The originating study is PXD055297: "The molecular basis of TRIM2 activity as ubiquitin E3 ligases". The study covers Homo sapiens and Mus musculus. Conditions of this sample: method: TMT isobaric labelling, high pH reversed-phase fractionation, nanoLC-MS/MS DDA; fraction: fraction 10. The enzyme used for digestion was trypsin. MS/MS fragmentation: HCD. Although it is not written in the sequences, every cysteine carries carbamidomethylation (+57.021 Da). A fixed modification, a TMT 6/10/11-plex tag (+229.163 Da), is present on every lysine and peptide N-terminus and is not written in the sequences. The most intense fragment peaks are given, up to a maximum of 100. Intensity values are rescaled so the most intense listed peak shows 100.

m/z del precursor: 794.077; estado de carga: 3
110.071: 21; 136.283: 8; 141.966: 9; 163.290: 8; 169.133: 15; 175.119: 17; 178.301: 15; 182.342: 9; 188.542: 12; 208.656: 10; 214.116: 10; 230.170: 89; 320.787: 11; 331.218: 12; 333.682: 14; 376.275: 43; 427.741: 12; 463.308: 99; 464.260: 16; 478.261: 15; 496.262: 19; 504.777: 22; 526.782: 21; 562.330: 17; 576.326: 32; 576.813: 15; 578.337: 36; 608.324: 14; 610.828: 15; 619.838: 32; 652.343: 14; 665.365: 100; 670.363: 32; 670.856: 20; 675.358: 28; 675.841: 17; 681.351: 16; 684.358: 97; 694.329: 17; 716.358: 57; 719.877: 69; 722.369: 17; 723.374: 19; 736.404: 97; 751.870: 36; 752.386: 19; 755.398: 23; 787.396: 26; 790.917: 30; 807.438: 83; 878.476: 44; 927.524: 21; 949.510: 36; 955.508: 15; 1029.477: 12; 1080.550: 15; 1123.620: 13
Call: M(+15.99)RPSSNTPVSEAAAASDSK
Confidence: 99%
Could also be: none found
Modifications: oxidation on M1 | Formula: C92[13C]8H168N26[15N]2O36S | Calculated mass: 2379.2106 Da | Share of listed intensity explained: 50% | Bond coverage: 10 of 18 | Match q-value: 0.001 | Precursor neutral mass: 2379.209 Da | Residues whose order the peaks leave open: M1-T7, P8-V9, S10-E11
Ions assigned:
- 376.275: y1+
- 463.308: y2+
- 578.337: y3+
- 665.365: y4+
- 736.404: y5+
- 807.438: y6+
- 878.476: y7+
- 949.510: y8+
- 681.351: y12++
- 608.324: b9++
- 716.358: b11++
- 751.870: b12++
- 787.396: b13++
- 723.374: y13-NH3++
- 955.508: b7-CH4SO+
- 214.116: int(AAA)
- 230.170: tag ion